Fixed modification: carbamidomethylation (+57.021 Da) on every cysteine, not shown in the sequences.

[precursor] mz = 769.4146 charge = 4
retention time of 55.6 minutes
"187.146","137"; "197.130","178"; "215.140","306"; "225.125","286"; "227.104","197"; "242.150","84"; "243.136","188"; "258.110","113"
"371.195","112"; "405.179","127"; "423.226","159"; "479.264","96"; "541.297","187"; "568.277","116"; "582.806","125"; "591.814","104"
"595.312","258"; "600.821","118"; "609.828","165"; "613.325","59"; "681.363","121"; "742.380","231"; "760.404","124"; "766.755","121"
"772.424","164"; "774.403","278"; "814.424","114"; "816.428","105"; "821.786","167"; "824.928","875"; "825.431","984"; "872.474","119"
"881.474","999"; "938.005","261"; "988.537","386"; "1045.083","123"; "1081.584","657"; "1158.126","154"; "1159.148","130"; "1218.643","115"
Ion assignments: internal PV at 197.130, a_2 at 215.140, b_2-H2O at 225.125, internal PE at 227.104, internal IQ at 242.150, b_2 at 243.136, internal QE at 258.110, internal IQE at 371.195, internal QEF at 405.179, y_4 at 479.264, y_10²⁺ at 541.297, b_5-H2O at 595.312, y_11-H2O²⁺ at 600.821, y_11²⁺ at 609.828, b_5 at 613.325, b_6-H2O at 742.380, y_21³⁺ at 772.424, y_14²⁺ at 774.403, y_7 at 814.424, y_15-NH3²⁺ at 816.428, y_15²⁺ at 824.928, y_15²⁺+i at 825.431, y_16-H2O²⁺ at 872.474, y_16²⁺ at 881.474, y_17²⁺ at 938.005, y_18²⁺ at 988.537, y_19²⁺ at 1045.083, y_10 at 1081.584, y_21²⁺ at 1158.126, y_11 at 1218.643
Assignment: [+42.0106]-SIIQEFPEITILTTEVHPVAPTHFGQK (secure)
Theoretical neutral mass: 3073.6124 Da | Precursor mass error: +5.5 ppm | Share of listed intensity explained: 86% | Neutral mass: 3073.629 Da | Order not shown by the fragments: S1-I2, I3-E5, P7-E8, T14-V16, P18-A20, P21-H23, F24-K27

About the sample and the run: The sample was prepared from Homo sapiens. The peptides come from proteins digested with trypsin. MS/MS fragmentation: HCD.